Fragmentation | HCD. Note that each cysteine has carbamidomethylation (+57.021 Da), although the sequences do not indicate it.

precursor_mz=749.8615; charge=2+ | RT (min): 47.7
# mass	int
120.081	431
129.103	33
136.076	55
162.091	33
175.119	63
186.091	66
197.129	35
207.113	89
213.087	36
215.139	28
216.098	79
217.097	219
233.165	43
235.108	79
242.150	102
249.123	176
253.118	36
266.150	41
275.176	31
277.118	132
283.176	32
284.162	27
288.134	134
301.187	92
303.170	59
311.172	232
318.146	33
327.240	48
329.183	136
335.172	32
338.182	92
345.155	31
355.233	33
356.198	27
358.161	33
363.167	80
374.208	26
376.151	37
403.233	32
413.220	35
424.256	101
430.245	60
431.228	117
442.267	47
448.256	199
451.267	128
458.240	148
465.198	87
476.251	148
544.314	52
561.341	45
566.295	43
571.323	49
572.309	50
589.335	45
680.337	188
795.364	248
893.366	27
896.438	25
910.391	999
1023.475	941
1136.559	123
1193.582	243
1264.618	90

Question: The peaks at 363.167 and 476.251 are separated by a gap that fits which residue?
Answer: The distance between the peaks is 113.084, which fits the residue mass of leucine or isoleucine (L/I), 113.084.

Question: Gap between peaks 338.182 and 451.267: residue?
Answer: The gap comes to 113.085. The residue that fits is leucine or isoleucine (L/I), residue mass 113.084.

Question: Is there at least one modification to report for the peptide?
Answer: Nope.

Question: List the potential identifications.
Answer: FSAGLIDDNDLYR [confident]

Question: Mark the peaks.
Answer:
175.119 y1+
338.182 y2+
451.267 y3+
566.295 y4+
680.337 y5+
795.364 y6+
910.391 y7+
1023.475 y8+
1136.559 y9+
1193.582 y10+
1264.618 y11+
235.108 b2+
363.167 b4+
476.251 b5+
589.335 b6+
893.366 y7-NH3+
217.097 b2-H2O+
288.134 b3-H2O+
345.155 b4-H2O+
458.240 b5-H2O+
571.323 b6-H2O+
207.113 a2+
335.172 a4+
448.256 a5+
561.341 a6+
216.098 int(SAG)
242.150 int(AGL)
329.183 int(SAGL)
355.233 int(AGLI)
120.081 immonium F
136.076 immonium Y

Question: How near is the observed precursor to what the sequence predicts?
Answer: The mass error is -1.0 ppm, as the calculated m/z is 749.8623.